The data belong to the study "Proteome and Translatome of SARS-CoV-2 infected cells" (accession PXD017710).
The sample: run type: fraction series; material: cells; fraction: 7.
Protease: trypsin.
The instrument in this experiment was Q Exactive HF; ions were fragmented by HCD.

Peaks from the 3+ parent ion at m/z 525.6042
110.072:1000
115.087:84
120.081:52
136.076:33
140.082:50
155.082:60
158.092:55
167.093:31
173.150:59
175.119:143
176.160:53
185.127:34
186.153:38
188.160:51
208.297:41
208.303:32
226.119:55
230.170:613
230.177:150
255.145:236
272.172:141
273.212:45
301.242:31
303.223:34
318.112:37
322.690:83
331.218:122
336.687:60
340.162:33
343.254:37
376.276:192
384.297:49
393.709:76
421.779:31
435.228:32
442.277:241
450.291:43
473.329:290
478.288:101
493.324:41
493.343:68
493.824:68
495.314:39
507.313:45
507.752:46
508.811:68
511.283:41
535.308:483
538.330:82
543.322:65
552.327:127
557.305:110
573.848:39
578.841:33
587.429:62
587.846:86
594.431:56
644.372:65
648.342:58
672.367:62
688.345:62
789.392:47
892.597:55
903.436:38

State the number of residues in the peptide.
Residues: 12.

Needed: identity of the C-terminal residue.
Arginine, symbol R.

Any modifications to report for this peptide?
Yes, it is modified: a TMT 6/10/11-plex tag on the N-terminus.

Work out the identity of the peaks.
175.119: y_1, 272.172: y_2, 442.277: y_4, 557.305: y_5, 688.345: y_6, 789.392: y_7, 903.436: y_8, 331.218: b_1, 478.288: b_2, 535.308: b_3, 672.367: b_4, 336.687: b_4²⁺, 393.709: b_5²⁺, 158.092: y_1-NH3, 255.145: y_2-NH3, 435.228: b_6-H2O²⁺, 303.223: a_1, 450.291: a_2, 507.313: a_3, 644.372: a_4, 318.112: internal-MDA, 110.072: Imm-H, 120.081: Imm-F, 230.170: tag ion

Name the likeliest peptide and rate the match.
1. (+229.16)-TFGHNTMDAVPR, very high